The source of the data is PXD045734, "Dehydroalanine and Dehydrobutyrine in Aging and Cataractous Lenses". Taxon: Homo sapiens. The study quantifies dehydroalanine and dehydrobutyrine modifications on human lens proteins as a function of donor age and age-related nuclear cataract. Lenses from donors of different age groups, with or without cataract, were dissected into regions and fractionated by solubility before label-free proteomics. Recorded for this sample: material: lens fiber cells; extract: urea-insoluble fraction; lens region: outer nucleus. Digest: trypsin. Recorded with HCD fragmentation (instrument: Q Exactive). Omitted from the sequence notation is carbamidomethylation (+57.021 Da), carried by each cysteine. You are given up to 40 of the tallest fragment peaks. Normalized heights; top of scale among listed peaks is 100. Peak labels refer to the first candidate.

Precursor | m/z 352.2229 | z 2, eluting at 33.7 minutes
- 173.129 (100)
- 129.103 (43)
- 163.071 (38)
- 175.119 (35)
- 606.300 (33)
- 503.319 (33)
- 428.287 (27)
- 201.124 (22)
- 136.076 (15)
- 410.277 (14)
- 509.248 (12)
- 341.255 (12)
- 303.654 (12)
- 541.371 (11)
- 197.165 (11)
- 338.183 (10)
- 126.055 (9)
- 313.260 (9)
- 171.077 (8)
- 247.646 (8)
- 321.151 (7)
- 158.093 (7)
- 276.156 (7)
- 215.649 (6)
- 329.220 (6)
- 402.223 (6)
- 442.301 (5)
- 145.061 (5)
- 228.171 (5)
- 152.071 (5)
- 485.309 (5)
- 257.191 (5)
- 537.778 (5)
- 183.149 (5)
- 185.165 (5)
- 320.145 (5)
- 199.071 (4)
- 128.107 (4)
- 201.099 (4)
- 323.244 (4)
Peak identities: 163.071 y2 +SG | 276.156 y3 +L | 503.319 y5 +KV | 201.124 b2 +SL | 329.220 b3 +K | 428.287 b4 +V | 541.371 b5 +L | 145.061 y2-H2O | 485.309 y5-H2O | 410.277 b4-H2O | 173.129 a2 | 228.171 int. KV | 341.255 int. LKV
Leading candidate: SLKVLSG (prob. 0.85)
Mods: none; Theoretical neutral mass: 702.4276 Da; Precursor mass error: +5.2 ppm; Matched intensity: 50%; Protein: Beta-crystallin A4 (CRYBA4, P53673); Residues: 46-52; Measured neutral mass: 702.431 Da; Termini: one end was not made by the enzyme